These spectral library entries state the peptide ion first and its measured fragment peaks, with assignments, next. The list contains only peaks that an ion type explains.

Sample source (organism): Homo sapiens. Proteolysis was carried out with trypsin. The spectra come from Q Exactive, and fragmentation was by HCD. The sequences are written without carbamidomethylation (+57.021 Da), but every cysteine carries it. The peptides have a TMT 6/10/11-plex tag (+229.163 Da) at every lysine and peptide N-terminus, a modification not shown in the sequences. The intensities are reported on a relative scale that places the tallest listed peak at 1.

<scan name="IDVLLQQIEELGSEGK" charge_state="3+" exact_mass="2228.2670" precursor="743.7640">
<Mz>101.071 102.055 214.154 215.138 225.123 230.169 231.097 241.081 242.149 243.133 257.123 259.092 325.186 343.253 353.181 354.164 370.208 371.190 372.175 376.274 433.296 458.280 529.355 544.329 557.349 562.338 642.437 649.370 670.432 688.381 706.391 755.521 783.516 819.475 883.579 911.574 930.508 948.517 1011.638 1022.606 1039.632 1059.549 1077.560 1152.716 1190.643 1281.759</Mz>
<int>0.246 0.062 0.044 0.055 0.053 0.159 0.021 0.066 0.177 0.108 0.161 0.118 0.026 0.034 0.093 0.039 0.056 0.038 0.050 0.108 0.552 0.187 0.034 0.036 0.344 0.183 0.038 0.258 1.000 0.066 0.658 0.033 0.694 0.150 0.041 0.357 0.032 0.076 0.029 0.026 0.289 0.035 0.089 0.040 0.023 0.025</int>
<annotation>"imm(Q)" "imm(E)" "int(LQ-28)" "int(IE-28)" "int(IE-18)" "whole tag" "int(EE-28)" "int(EE-18)" "int(LQ)" "int(IE)" "int(QQ)" "int(EE)" "y4^2" "b1" "int(QIE-18)" "int(IEE-18)" "int(LQQ)" "int(QIE)" "int(IEE)" "y1" "y2" "b2" "a3" "y3-18" "b3" "y3" "a4" "y4" "b4" "y5-18" "y5" "a5" "b5" "y6" "a6" "b6" "y7-18" "y7" "a7" "b7-17" "b7" "y8-18" "y8" "b8" "y9" "b9"</annotation>
</scan>
Chance of being right: 0.99

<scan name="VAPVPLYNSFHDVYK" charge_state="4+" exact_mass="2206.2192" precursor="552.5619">
<Mz>110.071 120.081 136.075 183.149 202.082 211.144 230.169 253.092 278.113 285.134 301.243 329.238 347.134 352.161 365.144 372.280 374.207 376.275 400.161 400.275 445.749 487.192 497.327 519.284 539.338 568.401 596.396 619.820 638.406 701.352 753.433 757.893 806.419 890.491 1037.562 1124.592</Mz>
<int>0.268 0.079 0.161 0.254 0.023 0.137 0.191 0.084 0.046 0.019 0.095 0.181 0.038 0.019 0.031 0.038 0.025 0.229 0.019 1.000 0.106 0.031 0.116 0.017 0.241 0.171 0.370 0.034 0.190 0.066 0.268 0.033 0.030 0.130 0.024 0.021</int>
<annotation>"imm(H)" "imm(F)" "imm(Y)" "int(PL-28)" "int(NS)" "int(PL)" "whole tag" "int(HD)" "int(YN)" "int(FH)" "a1" "b1" "int(YNS-18)" "int(HDV)" "int(YNS)" "a2" "int(PLY)" "y1" "int(FHD)" "b2" "y5^2" "int(SFHD)" "b3" "y6^2" "y2" "a4" "b4" "y8^2" "y3" "y9^2" "y4" "y10^2" "y11^2" "y5" "y6" "y7"</annotation>
</scan>
Chance of being right: 0.99

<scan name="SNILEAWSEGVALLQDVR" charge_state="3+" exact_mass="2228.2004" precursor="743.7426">
<Mz>102.055 157.097 158.092 159.091 175.119 185.128 187.071 189.087 199.071 217.081 228.134 230.128 230.169 242.149 243.133 244.092 257.160 258.123 274.103 274.186 317.201 357.176 372.186 389.213 431.244 500.245 516.334 517.271 544.328 629.417 630.355 657.412 758.460 786.454 814.476 829.495 857.491 913.544 970.565 1015.576 1016.580 1043.570 1099.608 1112.588 1186.639 1316.668</Mz>
<int>0.138 0.042 0.053 1.000 0.245 0.039 0.028 0.035 0.025 0.102 0.059 0.027 0.065 0.028 0.052 0.032 0.043 0.048 0.115 0.788 0.027 0.046 0.025 0.074 0.172 0.039 0.143 0.131 0.519 0.027 0.228 0.399 0.079 0.685 0.414 0.050 0.717 0.077 0.282 0.042 0.049 0.097 0.099 0.034 0.156 0.059</int>
<annotation>"imm(E)" "int(GV)" "y1-17" "imm(W)" "y1" "int(AL)" "int(EG)" "int(SE-28)" "int(SE-18)" "int(SE)" "int(NI)" "int(AW-28)" "whole tag" "int(LQ)" "int(LE)" "int(QD)" "y2-17" "int(AW)" "int(SEG)" "y2" "b1" "int(LQD)" "y3-17" "y3" "b2" "y4-17" "a3" "y4" "b3" "a4" "y5" "b4" "a5" "b5" "y7" "a6" "b6" "y8" "y9" "a7" "a7 iso1" "b7" "y10" "b8-18" "y11" "b10"</annotation>
</scan>
Chance of being right: 0.99

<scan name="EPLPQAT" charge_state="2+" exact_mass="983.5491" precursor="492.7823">
<Mz>102.055 120.066 173.092 191.102 230.169 297.155 331.218 359.212 399.186 456.265 541.354 569.349 766.464 794.459</Mz>
<int>0.043 0.141 0.126 0.063 0.230 0.058 0.056 0.327 0.025 0.348 0.320 1.000 0.048 0.056</int>
<annotation>"y1-18" "y1" "y2-18" "y2" "whole tag" "int(PQA)" "a1" "b1" "y4-17" "b2" "a3" "b3" "a5" "b5"</annotation>
</scan>
Chance of being right: 0.90